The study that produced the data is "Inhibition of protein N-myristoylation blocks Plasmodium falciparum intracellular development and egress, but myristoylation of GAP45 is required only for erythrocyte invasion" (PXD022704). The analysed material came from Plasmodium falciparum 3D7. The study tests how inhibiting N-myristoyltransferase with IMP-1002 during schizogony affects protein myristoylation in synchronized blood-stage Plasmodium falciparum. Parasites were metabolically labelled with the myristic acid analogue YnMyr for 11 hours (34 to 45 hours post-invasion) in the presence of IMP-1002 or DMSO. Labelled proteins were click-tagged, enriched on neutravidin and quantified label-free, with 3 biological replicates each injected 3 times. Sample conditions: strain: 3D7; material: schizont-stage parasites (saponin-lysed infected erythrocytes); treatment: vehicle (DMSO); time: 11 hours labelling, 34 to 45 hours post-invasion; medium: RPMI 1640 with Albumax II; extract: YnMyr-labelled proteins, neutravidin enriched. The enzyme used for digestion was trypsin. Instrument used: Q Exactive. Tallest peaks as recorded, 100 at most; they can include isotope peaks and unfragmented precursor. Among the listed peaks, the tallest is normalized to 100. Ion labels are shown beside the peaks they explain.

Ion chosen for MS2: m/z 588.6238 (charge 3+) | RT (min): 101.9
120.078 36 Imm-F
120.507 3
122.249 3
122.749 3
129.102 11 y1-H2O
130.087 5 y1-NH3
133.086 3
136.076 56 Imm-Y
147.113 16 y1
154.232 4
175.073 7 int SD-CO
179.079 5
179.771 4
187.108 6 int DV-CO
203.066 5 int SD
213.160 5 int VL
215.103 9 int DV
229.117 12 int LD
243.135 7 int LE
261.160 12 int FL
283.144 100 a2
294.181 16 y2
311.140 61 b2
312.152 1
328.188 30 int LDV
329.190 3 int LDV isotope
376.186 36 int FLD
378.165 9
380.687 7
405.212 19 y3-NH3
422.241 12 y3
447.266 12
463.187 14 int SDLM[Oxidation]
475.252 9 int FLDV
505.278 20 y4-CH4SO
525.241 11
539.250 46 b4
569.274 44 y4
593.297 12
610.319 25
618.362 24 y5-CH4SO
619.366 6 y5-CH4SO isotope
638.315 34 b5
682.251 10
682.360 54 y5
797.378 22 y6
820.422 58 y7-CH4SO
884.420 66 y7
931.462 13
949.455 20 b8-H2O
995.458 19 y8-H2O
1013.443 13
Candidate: YFLDVLESDLM[Oxidation]QFK - secure
Modifications: oxidation on M11 | Formula: C82H122N16O25S | Calculated monoisotopic mass: 1762.8488 Da | Precursor mass error: +0.5 ppm | Explained intensity: 87% | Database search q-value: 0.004 | Protein: Merozoite surface protein 1 (MSP1, Q8I0U8) | Taxon: Plasmodium falciparum | Measured neutral mass: 1762.850 Da